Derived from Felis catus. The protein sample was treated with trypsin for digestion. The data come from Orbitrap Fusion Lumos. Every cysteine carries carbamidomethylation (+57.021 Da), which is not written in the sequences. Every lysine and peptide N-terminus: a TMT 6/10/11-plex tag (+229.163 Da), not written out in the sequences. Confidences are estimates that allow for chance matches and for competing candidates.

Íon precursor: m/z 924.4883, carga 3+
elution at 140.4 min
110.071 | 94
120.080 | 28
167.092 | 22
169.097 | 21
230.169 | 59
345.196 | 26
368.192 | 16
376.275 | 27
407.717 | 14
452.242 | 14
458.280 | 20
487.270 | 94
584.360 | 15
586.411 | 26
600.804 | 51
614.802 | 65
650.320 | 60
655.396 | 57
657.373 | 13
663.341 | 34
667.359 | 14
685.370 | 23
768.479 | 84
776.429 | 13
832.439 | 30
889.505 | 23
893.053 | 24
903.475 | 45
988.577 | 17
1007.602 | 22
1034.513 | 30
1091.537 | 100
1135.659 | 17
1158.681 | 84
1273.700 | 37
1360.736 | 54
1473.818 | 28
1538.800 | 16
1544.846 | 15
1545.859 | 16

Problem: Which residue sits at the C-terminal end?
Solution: The residue is arginine (R).

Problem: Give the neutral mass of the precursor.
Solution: Evaluating 3 × (m/z − 1.00728) gives 2770.443 Da.

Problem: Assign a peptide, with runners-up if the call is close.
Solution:
  AADPTFAMGHAISNGLVLIGTGSSVR [0.90]

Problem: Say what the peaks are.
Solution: 663.341 [y7] | 776.429 [y8] | 889.505 [y9] | 988.577 [y10] | 1158.681 [y12] | 487.270 [b3] | 685.370 [b5] | 832.439 [b6] | 903.475 [b7] | 1034.513 [b8] | 1091.537 [b9] | 614.802 [b10++] | 650.320 [b11++] | 667.359 [b5-H2O] | 657.373 [a5] | 110.071 [immonium H] | 120.080 [immonium F] | 230.169 [whole tag]

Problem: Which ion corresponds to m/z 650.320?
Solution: Assignment for m/z 650.320: b11++, i.e. the first 11 residues (AADPTFAMGHA), charge 2+.